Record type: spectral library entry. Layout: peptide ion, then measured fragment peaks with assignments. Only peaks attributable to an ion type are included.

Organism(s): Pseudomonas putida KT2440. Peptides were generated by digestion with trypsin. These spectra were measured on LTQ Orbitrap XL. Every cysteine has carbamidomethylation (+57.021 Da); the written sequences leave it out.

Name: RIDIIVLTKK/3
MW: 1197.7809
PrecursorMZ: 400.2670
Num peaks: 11
84.081 9 immonium K-NH3
86.097 100 immonium L/I
129.102 25 y1-H2O
147.112 2 y1
230.149 3 internal TK
376.256 3 y3
385.218 17 b3
489.340 10 y4
498.303 25 b4
588.410 11 y5
611.386 12 b5
How sure: near certain, 99%

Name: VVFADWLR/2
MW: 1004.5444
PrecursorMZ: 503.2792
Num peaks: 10
72.081 96 immonium V
86.097 71 immonium L/I
120.081 50 immonium F
171.149 100 a2
175.119 14 y1
199.144 30 b2
474.282 17 y3
589.307 12 y4
660.345 18 y5
807.412 65 y6
How sure: near certain, 99%